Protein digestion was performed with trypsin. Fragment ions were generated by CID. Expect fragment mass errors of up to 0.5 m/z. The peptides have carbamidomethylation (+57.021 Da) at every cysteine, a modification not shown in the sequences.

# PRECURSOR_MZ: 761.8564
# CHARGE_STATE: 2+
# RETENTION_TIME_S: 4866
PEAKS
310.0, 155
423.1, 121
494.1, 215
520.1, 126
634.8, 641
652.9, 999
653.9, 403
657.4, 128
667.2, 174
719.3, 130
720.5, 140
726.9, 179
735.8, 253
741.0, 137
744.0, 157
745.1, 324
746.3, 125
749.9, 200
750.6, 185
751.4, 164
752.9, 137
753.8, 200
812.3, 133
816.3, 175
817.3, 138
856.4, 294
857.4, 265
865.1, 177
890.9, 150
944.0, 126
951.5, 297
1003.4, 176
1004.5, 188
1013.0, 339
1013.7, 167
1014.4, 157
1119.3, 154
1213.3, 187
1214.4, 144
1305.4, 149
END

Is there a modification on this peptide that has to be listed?
Modifications to report: none.

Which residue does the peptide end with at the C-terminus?
K, lysine.

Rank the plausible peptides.
SMWDFSFQALYK (99%)

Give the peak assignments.
310.0 -> y(2) +YK, 423.1 -> y(3) +L, 494.1 -> y(4) +A, 856.4 -> y(7) +SFQ, 1003.4 -> y(8) +F, 652.9 -> y(10)^2+ +WD, 520.1 -> b(4), 667.2 -> b(5) +F, 1213.3 -> b(10), 752.9 -> p-H2O^2+, 1214.4 -> b(10) 13C

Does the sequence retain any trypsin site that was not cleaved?
There are none.

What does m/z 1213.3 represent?
m/z 1213.3 is b(10): the first 10 residues (SMWDFSFQAL), charge 1+.

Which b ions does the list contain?
b4, b5 and b10.

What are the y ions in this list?
y2, y3, y4, y7, y8 and y10.